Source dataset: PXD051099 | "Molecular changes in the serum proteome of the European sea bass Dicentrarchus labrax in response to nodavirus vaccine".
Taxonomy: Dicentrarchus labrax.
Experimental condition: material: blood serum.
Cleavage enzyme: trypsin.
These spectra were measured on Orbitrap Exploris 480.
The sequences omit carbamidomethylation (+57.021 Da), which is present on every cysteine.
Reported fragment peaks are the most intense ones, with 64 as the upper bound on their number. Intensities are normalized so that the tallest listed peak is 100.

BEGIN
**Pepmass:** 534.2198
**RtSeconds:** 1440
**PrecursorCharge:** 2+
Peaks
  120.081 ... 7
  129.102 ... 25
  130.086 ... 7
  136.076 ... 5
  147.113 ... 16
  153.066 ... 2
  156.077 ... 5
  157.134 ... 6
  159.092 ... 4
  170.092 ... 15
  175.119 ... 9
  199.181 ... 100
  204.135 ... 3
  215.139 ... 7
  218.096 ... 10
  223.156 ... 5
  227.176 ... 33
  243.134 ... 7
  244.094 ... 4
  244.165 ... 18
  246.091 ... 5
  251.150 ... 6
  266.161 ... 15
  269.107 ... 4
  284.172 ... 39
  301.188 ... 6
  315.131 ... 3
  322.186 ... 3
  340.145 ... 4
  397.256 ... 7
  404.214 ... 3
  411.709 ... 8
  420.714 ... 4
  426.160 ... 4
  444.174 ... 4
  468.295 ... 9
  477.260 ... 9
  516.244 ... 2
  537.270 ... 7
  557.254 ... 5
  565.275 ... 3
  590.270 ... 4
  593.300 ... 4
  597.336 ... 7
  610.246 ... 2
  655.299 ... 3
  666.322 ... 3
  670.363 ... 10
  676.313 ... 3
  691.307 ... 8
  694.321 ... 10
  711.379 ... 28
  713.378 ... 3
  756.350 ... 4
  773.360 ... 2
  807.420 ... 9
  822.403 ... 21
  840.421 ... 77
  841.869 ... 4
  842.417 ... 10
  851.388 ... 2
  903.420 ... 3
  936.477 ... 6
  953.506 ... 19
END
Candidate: NMMTACDPK
Match confidence: 90%
Theoretical neutral mass: 1066.4246 Da
Error: +0.4 ppm
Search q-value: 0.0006
Fragment matches: 129.102 is y1-H2O; 244.165 is y2; 147.113 is y1; 218.096 is a2; 691.307 is y6; 130.086 is y1-NH3; 246.091 is b2